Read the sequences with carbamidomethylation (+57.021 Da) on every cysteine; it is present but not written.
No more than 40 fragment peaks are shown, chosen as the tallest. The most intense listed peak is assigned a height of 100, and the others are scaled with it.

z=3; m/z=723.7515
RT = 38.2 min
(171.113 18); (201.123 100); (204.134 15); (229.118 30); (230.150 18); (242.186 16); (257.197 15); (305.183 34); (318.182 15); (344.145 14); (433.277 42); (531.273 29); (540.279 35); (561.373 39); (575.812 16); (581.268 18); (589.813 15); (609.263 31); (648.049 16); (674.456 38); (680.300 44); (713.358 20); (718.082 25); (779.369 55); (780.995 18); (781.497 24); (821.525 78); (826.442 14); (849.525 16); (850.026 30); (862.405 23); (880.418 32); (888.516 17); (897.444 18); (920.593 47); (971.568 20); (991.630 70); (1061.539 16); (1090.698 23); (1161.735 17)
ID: DIDQHAVTKAVAVFLKKTGK (confidence 0.99)
Mods: none; Bond coverage: 17 of 19; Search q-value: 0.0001; Neutral mass: 2168.233 Da; Order not fixed by the main ion series: D1-I2, G19-K20
Peak labels: 171.11 (int AV); 201.12 (a2); 204.13 (y2); 229.12 (b2); 230.15 (int TK); 242.19 (int LK); 257.20 (int KK); 305.18 (y3); 318.18 (int AVF); 344.15 (b3); 433.28 (y4); 531.27 (b10-H2O 2+); 540.28 (b10 2+); 561.37 (y5); 581.27 (a5); 589.81 (b11 2+); 609.26 (b5); 674.46 (y6); 680.30 (b6); 718.08 (parent-NH3 3+); 779.37 (b7); 781.00 (y15 2+); 781.50 (y15 2+ isotope); 821.53 (y7); 849.53 (y16 2+); 850.03 (y16 2+ isotope); 862.41 (b8-H2O); 880.42 (b8); 920.59 (y8); 991.63 (y9); 1061.54 (b10-H2O); 1090.70 (y10); 1161.74 (y11)

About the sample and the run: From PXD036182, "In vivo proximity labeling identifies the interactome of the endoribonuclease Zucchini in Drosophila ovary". The sample material stems from Drosophila melanogaster. Sample conditions: material: ovary; genotype: transgenic Zucchini-TurboID; treatment: bait: Zucchini-TurboID; extract: streptavidin-enriched biotinylated peptides. enzyme=trypsin. Instrument: Orbitrap Eclipse; fragmentation: HCD.